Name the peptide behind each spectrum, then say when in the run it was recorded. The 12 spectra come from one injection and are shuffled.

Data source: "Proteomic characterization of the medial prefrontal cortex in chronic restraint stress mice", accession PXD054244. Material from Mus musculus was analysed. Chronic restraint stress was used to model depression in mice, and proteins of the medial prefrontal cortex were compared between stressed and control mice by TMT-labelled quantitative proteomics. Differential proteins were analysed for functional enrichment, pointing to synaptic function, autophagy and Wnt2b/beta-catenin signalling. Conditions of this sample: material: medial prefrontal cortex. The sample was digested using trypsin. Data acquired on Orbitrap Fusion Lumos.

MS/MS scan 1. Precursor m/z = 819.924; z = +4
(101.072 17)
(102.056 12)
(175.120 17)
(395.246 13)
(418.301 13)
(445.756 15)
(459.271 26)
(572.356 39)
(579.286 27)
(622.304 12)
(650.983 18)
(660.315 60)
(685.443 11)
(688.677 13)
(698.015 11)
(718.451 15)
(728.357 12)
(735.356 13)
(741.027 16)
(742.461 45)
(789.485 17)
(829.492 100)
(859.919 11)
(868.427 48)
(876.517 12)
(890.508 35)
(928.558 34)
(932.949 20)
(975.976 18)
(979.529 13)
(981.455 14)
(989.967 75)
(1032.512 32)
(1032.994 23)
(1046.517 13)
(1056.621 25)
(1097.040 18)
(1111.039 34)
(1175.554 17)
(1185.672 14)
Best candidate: (tmtpro)-RVTNDARENEMDENLEQVSGIIGNLR, probability 0.99
Peak annotations:
(101.072 17) (Q immonium)
(102.056 12) (E immonium)
(175.120 17) (y1)
(395.246 13) (?)
(418.301 13) (?)
(445.756 15) (b5 2+)
(459.271 26) (y4)
(572.356 39) (y5)
(579.286 27) (b12 3+)
(622.304 12) (b13 3+)
(650.983 18) (?)
(660.315 60) (b14 3+)
(685.443 11) (y6)
(688.677 13) (?)
(698.015 11) (b15 3+)
(718.451 15) (?)
(728.357 12) (?)
(735.356 13) (?)
(741.027 16) (b16 3+)
(742.461 45) (y7)
(789.485 17) (?)
(829.492 100) (y8)
(859.919 11) (b12-NH3 2+)
(868.427 48) (b12 2+)
(876.517 12) (?)
(890.508 35) (b5)
(928.558 34) (y9)
(932.949 20) (b13 2+)
(975.976 18) (?)
(979.529 13) (?)
(981.455 14) (b14-NH3 2+)
(989.967 75) (b14 2+)
(1032.512 32) (?)
(1032.994 23) (?)
(1046.517 13) (b15 2+)
(1056.621 25) (y10)
(1097.040 18) (?)
(1111.039 34) (b16 2+)
(1175.554 17) (?)
(1185.672 14) (y11)
Elution time: 48.1 minutes

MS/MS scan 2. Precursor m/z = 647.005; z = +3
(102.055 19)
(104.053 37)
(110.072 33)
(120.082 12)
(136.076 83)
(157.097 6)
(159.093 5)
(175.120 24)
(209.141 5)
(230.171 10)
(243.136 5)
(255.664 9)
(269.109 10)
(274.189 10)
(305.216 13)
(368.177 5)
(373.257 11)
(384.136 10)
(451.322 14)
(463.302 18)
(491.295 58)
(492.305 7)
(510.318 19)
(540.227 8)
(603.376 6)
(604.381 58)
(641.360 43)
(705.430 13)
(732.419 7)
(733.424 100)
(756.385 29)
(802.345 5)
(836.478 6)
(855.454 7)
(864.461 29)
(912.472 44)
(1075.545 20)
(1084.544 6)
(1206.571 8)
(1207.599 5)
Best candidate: (tmtpro)-WLEMYGVDMHVVR, probability 0.99
Peak annotations:
(102.055 19) (E immonium)
(104.053 37) (M immonium)
(110.072 33) (H immonium)
(120.082 12) (?)
(136.076 83) (Y immonium)
(157.097 6) (int(GV))
(159.093 5) (W immonium)
(175.120 24) (y1)
(209.141 5) (?)
(230.171 10) (?)
(243.136 5) (int(LE))
(255.664 9) (y4 2+)
(269.109 10) (int(MH))
(274.189 10) (y2)
(305.216 13) (tag ion)
(368.177 5) (int(MHV))
(373.257 11) (y3)
(384.136 10) (int(DMH))
(451.322 14) (?)
(463.302 18) (a1)
(491.295 58) (b1)
(492.305 7) (y4-H2O)
(510.318 19) (y4)
(540.227 8) (?)
(603.376 6) (?)
(604.381 58) (b2)
(641.360 43) (y5)
(705.430 13) (a3)
(732.419 7) (?)
(733.424 100) (b3)
(756.385 29) (y6)
(802.345 5) (?)
(836.478 6) (?)
(855.454 7) (y7)
(864.461 29) (b4)
(912.472 44) (y8)
(1075.545 20) (y9)
(1084.544 6) (b6)
(1206.571 8) (y10)
(1207.599 5) (?)
Elution time: 50.0 minutes

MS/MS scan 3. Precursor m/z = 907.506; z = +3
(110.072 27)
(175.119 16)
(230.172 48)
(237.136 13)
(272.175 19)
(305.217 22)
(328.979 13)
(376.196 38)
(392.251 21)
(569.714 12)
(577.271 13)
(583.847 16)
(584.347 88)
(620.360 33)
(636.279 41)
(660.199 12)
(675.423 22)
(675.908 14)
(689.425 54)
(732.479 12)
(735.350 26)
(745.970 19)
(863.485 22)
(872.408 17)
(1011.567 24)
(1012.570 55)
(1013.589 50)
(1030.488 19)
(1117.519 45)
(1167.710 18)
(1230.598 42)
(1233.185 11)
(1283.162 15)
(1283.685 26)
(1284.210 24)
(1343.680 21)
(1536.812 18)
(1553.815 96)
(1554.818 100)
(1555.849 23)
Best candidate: (tmtpro)-SLDK(tmtpro)DPLLLSGTHVMEGSGR, probability 0.99
Peak annotations:
(110.072 27) (H immonium)
(175.119 16) (y1)
(230.172 48) (?)
(237.136 13) (int(HV))
(272.175 19) (?)
(305.217 22) (tag ion)
(328.979 13) (?)
(376.196 38) (y4)
(392.251 21) (b1)
(569.714 12) (?)
(577.271 13) (?)
(583.847 16) (?)
(584.347 88) (b5 2+)
(620.360 33) (b3)
(636.279 41) (y6)
(660.199 12) (?)
(675.423 22) (?)
(675.908 14) (?)
(689.425 54) (b7 2+)
(732.479 12) (?)
(735.350 26) (y7)
(745.970 19) (b8 2+)
(863.485 22) (?)
(872.408 17) (y8)
(1011.567 24) (?)
(1012.570 55) (?)
(1013.589 50) (?)
(1030.488 19) (y10)
(1117.519 45) (y11)
(1167.710 18) (b5)
(1230.598 42) (y12)
(1233.185 11) (?)
(1283.162 15) (?)
(1283.685 26) (?)
(1284.210 24) (?)
(1343.680 21) (y13)
(1536.812 18) (y15-NH3)
(1553.815 96) (y15)
(1554.818 100) (y15 isotope)
(1555.849 23) (?)
Elution time: 39.4 minutes

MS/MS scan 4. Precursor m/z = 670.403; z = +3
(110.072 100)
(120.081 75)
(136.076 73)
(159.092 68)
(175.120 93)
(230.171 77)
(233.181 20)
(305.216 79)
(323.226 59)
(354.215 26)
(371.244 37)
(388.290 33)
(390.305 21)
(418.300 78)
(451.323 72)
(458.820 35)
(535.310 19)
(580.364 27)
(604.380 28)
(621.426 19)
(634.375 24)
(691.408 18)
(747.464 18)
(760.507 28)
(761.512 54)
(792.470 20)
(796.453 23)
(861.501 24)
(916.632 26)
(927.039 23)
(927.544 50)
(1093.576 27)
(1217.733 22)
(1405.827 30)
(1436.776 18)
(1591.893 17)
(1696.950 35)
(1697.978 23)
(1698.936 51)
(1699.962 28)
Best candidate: (tmtpro)-LWSTWDLK(tmtpro)PVR, probability 0.99
Peak annotations:
(110.072 100) (?)
(120.081 75) (?)
(136.076 73) (?)
(159.092 68) (W immonium)
(175.120 93) (y1)
(230.171 77) (?)
(233.181 20) (?)
(305.216 79) (tag ion)
(323.226 59) (?)
(354.215 26) (y3-NH3)
(371.244 37) (y3)
(388.290 33) (?)
(390.305 21) (a1)
(418.300 78) (b1)
(451.323 72) (?)
(458.820 35) (y5 2+)
(535.310 19) (?)
(580.364 27) (?)
(604.380 28) (b2)
(621.426 19) (?)
(634.375 24) (?)
(691.408 18) (b3)
(747.464 18) (?)
(760.507 28) (?)
(761.512 54) (?)
(792.470 20) (b4)
(796.453 23) (y10 2+)
(861.501 24) (?)
(916.632 26) (y5)
(927.039 23) (?)
(927.544 50) (?)
(1093.576 27) (b6)
(1217.733 22) (y7)
(1405.827 30) (y9)
(1436.776 18) (?)
(1591.893 17) (y10)
(1696.950 35) (?)
(1697.978 23) (?)
(1698.936 51) (?)
(1699.962 28) (?)
Elution time: 48.6 minutes

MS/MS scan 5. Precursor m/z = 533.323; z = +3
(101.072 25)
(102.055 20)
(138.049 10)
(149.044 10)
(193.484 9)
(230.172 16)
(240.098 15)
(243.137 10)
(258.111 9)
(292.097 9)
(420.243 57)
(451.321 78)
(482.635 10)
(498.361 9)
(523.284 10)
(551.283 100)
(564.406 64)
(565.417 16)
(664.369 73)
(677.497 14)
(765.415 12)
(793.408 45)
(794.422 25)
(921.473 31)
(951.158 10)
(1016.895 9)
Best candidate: (tmtpro)-DMLEQLLK(tmtpro), probability 0.99
Peak annotations:
(101.072 25) (Q immonium)
(102.055 20) (E immonium)
(138.049 10) (?)
(149.044 10) (?)
(193.484 9) (?)
(230.172 16) (?)
(240.098 15) (int(EQ-H2O))
(243.137 10) (int(LE))
(258.111 9) (int(EQ))
(292.097 9) (?)
(420.243 57) (b1)
(451.321 78) (y1)
(482.635 10) (?)
(498.361 9) (?)
(523.284 10) (a2)
(551.283 100) (b2)
(564.406 64) (y2)
(565.417 16) (?)
(664.369 73) (b3)
(677.497 14) (y3)
(765.415 12) (a4)
(793.408 45) (b4)
(794.422 25) (?)
(921.473 31) (b5)
(951.158 10) (?)
(1016.895 9) (?)
Elution time: 54.4 minutes

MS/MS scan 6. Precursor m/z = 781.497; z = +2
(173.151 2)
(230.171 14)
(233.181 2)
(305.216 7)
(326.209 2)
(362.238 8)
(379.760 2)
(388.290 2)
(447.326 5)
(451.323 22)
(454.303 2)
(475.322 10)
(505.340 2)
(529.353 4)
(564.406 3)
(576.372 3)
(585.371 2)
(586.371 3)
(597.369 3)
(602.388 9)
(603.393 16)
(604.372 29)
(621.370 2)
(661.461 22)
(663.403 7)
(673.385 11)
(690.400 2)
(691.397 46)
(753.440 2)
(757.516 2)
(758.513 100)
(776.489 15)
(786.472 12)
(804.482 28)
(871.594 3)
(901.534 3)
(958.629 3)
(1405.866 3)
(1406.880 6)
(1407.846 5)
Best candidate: (tmtpro)-GLESLPPLK(tmtpro), probability 0.99
Peak annotations:
(173.151 2) (?)
(230.171 14) (?)
(233.181 2) (?)
(305.216 7) (tag ion)
(326.209 2) (?)
(362.238 8) (b1)
(379.760 2) (y4 2+)
(388.290 2) (?)
(447.326 5) (a2)
(451.323 22) (y1)
(454.303 2) (?)
(475.322 10) (b2)
(505.340 2) (?)
(529.353 4) (?)
(564.406 3) (y2)
(576.372 3) (a3)
(585.371 2) (?)
(586.371 3) (?)
(597.369 3) (?)
(602.388 9) (?)
(603.393 16) (?)
(604.372 29) (?)
(621.370 2) (?)
(661.461 22) (y3)
(663.403 7) (a4)
(673.385 11) (b4-H2O)
(690.400 2) (?)
(691.397 46) (b4)
(753.440 2) (?)
(757.516 2) (?)
(758.513 100) (y4)
(776.489 15) (a5)
(786.472 12) (b5-H2O)
(804.482 28) (b5)
(871.594 3) (y5)
(901.534 3) (b6)
(958.629 3) (y6)
(1405.866 3) (?)
(1406.880 6) (?)
(1407.846 5) (?)
Elution time: 42.9 minutes

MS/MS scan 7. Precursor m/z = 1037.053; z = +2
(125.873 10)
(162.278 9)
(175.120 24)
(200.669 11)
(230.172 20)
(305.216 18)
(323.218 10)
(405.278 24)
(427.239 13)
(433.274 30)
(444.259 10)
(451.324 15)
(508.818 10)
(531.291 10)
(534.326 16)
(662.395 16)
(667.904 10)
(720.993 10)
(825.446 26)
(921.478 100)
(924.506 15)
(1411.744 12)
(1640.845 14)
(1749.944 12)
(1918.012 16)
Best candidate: (tmtpro)-QTQYVLDVQYSPTAR, probability 0.99
Peak annotations:
(125.873 10) (?)
(162.278 9) (?)
(175.120 24) (y1)
(200.669 11) (?)
(230.172 20) (?)
(305.216 18) (tag ion)
(323.218 10) (?)
(405.278 24) (a1)
(427.239 13) (?)
(433.274 30) (b1)
(444.259 10) (y4)
(451.324 15) (?)
(508.818 10) (?)
(531.291 10) (y5)
(534.326 16) (b2)
(662.395 16) (?)
(667.904 10) (?)
(720.993 10) (?)
(825.446 26) (b4)
(921.478 100) (y8)
(924.506 15) (b5)
(1411.744 12) (y12)
(1640.845 14) (y14)
(1749.944 12) (?)
(1918.012 16) (?)
Elution time: 38.9 minutes

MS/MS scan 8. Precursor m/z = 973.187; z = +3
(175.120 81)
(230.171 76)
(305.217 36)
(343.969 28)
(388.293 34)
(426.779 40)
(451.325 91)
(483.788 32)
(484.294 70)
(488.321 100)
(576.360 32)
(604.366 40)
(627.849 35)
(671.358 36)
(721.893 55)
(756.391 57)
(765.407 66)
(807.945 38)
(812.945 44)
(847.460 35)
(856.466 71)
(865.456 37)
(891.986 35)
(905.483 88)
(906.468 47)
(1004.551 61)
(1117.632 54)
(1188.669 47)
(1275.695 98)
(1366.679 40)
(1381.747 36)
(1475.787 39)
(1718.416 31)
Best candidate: (tmtpro)-K(tmtpro)DDASESTSLSALVTNSDLSLR, probability 0.90
Peak annotations:
(175.120 81) (y1)
(230.171 76) (?)
(305.217 36) (tag ion)
(343.969 28) (?)
(388.293 34) (?)
(426.779 40) (b2 2+)
(451.325 91) (?)
(483.788 32) (?)
(484.294 70) (b3 2+)
(488.321 100) (y4)
(576.360 32) (?)
(604.366 40) (?)
(627.849 35) (b6 2+)
(671.358 36) (b7 2+)
(721.893 55) (b8 2+)
(756.391 57) (b9-H2O 2+)
(765.407 66) (b9 2+)
(807.945 38) (?)
(812.945 44) (b10-H2O 2+)
(847.460 35) (?)
(856.466 71) (b11-H2O 2+)
(865.456 37) (b11 2+)
(891.986 35) (b12-H2O 2+)
(905.483 88) (y8)
(906.468 47) (?)
(1004.551 61) (y9)
(1117.632 54) (y10)
(1188.669 47) (y11)
(1275.695 98) (y12)
(1366.679 40) (?)
(1381.747 36) (?)
(1475.787 39) (y14)
(1718.416 31) (?)
Elution time: 45.9 minutes

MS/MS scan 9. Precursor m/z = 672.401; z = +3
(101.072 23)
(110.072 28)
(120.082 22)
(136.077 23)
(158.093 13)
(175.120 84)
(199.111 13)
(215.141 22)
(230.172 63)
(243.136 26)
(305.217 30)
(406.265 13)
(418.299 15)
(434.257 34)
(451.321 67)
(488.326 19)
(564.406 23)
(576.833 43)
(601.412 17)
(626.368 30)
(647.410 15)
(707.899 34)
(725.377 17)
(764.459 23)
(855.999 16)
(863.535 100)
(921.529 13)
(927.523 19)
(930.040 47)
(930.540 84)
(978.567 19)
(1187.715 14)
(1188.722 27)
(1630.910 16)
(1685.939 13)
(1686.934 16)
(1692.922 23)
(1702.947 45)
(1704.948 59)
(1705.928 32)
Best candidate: (tmtpro)-EGNK(tmtpro)DVYLSLLR, probability 0.99
Peak annotations:
(101.072 23) (?)
(110.072 28) (?)
(120.082 22) (?)
(136.077 23) (Y immonium)
(158.093 13) (y1-NH3)
(175.120 84) (y1)
(199.111 13) (?)
(215.141 22) (?)
(230.172 63) (?)
(243.136 26) (?)
(305.217 30) (tag ion)
(406.265 13) (a1)
(418.299 15) (?)
(434.257 34) (b1)
(451.321 67) (?)
(488.326 19) (y4)
(564.406 23) (?)
(576.833 43) (b5 2+)
(601.412 17) (y5)
(626.368 30) (b6 2+)
(647.410 15) (int(K(tmtpro)DV))
(707.899 34) (b7 2+)
(725.377 17) (?)
(764.459 23) (y6)
(855.999 16) (b10-NH3 2+)
(863.535 100) (y7)
(921.529 13) (?)
(927.523 19) (?)
(930.040 47) (?)
(930.540 84) (?)
(978.567 19) (y8)
(1187.715 14) (?)
(1188.722 27) (?)
(1630.910 16) (?)
(1685.939 13) (?)
(1686.934 16) (?)
(1692.922 23) (?)
(1702.947 45) (?)
(1704.948 59) (?)
(1705.928 32) (?)
Elution time: 42.7 minutes

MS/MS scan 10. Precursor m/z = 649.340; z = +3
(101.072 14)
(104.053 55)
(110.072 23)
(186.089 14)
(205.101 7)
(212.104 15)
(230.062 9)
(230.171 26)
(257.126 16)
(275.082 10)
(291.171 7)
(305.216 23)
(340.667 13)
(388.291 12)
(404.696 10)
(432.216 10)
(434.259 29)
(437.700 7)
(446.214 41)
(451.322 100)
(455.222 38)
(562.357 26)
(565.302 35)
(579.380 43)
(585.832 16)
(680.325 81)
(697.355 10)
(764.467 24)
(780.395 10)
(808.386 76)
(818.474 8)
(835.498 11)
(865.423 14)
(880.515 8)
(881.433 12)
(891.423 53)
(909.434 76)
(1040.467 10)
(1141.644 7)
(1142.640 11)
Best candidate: (tmtpro)-EMDQTMAANAQK(tmtpro), probability 0.99
Peak annotations:
(101.072 14) (Q immonium)
(104.053 55) (M immonium)
(110.072 23) (?)
(186.089 14) (int(AN))
(205.101 7) (?)
(212.104 15) (?)
(230.062 9) (?)
(230.171 26) (?)
(257.126 16) (int(AAN))
(275.082 10) (?)
(291.171 7) (?)
(305.216 23) (tag ion)
(340.667 13) (?)
(388.291 12) (?)
(404.696 10) (?)
(432.216 10) (?)
(434.259 29) (b1)
(437.700 7) (?)
(446.214 41) (?)
(451.322 100) (y1)
(455.222 38) (?)
(562.357 26) (y2-NH3)
(565.302 35) (b2)
(579.380 43) (y2)
(585.832 16) (?)
(680.325 81) (b3)
(697.355 10) (?)
(764.467 24) (y4)
(780.395 10) (a4)
(808.386 76) (b4)
(818.474 8) (y5-NH3)
(835.498 11) (y5)
(865.423 14) (?)
(880.515 8) (?)
(881.433 12) (?)
(891.423 53) (b5-H2O)
(909.434 76) (b5)
(1040.467 10) (b6)
(1141.644 7) (?)
(1142.640 11) (?)
Elution time: 29.0 minutes

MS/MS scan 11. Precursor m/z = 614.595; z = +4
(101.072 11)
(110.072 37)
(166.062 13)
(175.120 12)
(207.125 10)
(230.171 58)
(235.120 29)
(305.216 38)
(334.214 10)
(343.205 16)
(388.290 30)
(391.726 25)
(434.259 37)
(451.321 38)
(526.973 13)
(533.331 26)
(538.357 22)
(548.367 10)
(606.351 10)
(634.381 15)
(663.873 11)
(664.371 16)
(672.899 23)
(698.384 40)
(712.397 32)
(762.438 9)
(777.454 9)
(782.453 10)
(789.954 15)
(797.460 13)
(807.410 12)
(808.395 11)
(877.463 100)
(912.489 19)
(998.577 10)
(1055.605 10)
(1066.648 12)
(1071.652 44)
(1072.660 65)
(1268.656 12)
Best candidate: (tmtpro)-EVTQDPHK(tmtpro)DVC(cam)SK(tmtpro), probability 0.99
Peak annotations:
(101.072 11) (Q immonium)
(110.072 37) (H immonium)
(166.062 13) (?)
(175.120 12) (?)
(207.125 10) (int(PH-CO))
(230.171 58) (?)
(235.120 29) (int(PH))
(305.216 38) (tag ion)
(334.214 10) (?)
(343.205 16) (?)
(388.290 30) (?)
(391.726 25) (?)
(434.259 37) (b1)
(451.321 38) (y1)
(526.973 13) (y8 3+)
(533.331 26) (b2)
(538.357 22) (y2)
(548.367 10) (?)
(606.351 10) (?)
(634.381 15) (b3)
(663.873 11) (?)
(664.371 16) (?)
(672.899 23) (y6 2+)
(698.384 40) (y3)
(712.397 32) (?)
(762.438 9) (b4)
(777.454 9) (?)
(782.453 10) (int(DPHK(tmtpro)))
(789.954 15) (y8 2+)
(797.460 13) (y4)
(807.410 12) (?)
(808.395 11) (?)
(877.463 100) (b5)
(912.489 19) (y5)
(998.577 10) (?)
(1055.605 10) (?)
(1066.648 12) (?)
(1071.652 44) (?)
(1072.660 65) (?)
(1268.656 12) (?)
Elution time: 22.7 minutes

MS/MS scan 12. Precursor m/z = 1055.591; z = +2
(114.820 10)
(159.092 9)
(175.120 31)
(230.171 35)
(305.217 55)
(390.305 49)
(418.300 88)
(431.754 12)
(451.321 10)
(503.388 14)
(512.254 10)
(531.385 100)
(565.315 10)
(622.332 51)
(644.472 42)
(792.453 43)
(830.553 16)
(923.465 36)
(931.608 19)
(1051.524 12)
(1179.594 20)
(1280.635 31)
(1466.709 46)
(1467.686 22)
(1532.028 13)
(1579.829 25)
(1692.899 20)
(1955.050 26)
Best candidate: (tmtpro)-LLLWTQQATEGYAGVR, probability 0.99
Peak annotations:
(114.820 10) (?)
(159.092 9) (W immonium)
(175.120 31) (y1)
(230.171 35) (?)
(305.217 55) (tag ion)
(390.305 49) (a1)
(418.300 88) (b1)
(431.754 12) (?)
(451.321 10) (?)
(503.388 14) (a2)
(512.254 10) (?)
(531.385 100) (b2)
(565.315 10) (y5)
(622.332 51) (y6)
(644.472 42) (b3)
(792.453 43) (?)
(830.553 16) (b4)
(923.465 36) (y9)
(931.608 19) (b5)
(1051.524 12) (y10)
(1179.594 20) (y11)
(1280.635 31) (y12)
(1466.709 46) (y13)
(1467.686 22) (?)
(1532.028 13) (?)
(1579.829 25) (?)
(1692.899 20) (y15)
(1955.050 26) (?)
Elution time: 55.7 minutes